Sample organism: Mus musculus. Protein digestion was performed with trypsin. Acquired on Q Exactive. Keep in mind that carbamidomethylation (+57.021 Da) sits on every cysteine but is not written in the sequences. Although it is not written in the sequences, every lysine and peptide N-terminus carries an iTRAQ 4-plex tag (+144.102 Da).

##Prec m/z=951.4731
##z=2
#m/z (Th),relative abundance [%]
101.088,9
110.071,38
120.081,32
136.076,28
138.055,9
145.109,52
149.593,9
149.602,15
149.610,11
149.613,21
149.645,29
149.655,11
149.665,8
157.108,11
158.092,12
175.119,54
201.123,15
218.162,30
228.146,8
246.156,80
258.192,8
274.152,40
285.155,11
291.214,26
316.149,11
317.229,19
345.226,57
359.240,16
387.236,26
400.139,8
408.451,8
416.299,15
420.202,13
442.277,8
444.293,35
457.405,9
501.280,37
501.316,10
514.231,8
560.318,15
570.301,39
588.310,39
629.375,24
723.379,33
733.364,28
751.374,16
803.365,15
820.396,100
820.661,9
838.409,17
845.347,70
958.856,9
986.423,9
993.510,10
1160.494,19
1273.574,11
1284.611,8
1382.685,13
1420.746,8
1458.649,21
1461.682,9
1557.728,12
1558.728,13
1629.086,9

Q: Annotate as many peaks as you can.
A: 175.119 = y1 | 420.202 = y4 | 845.347 = y7 | 1160.494 = y10 | 1273.574 = y11 | 1458.649 = y13 | 1557.728 = y14 | 246.156 = b1 | 345.226 = b2 | 444.293 = b3 | 501.316 = b4 | 629.375 = b5 | 157.108 = y1-H2O | 158.092 = y1-NH3 | 218.162 = a1 | 317.229 = a2 | 416.299 = a3 | 201.123 = TV internal | 285.155 = VGQ internal | 316.149 = TVD internal | 136.076 = Imm-Y | 145.109 = cleaved tag | 1558.728 = y14 13C

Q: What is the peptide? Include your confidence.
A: {"TVVGQITVDMMYGGMR": "very high"}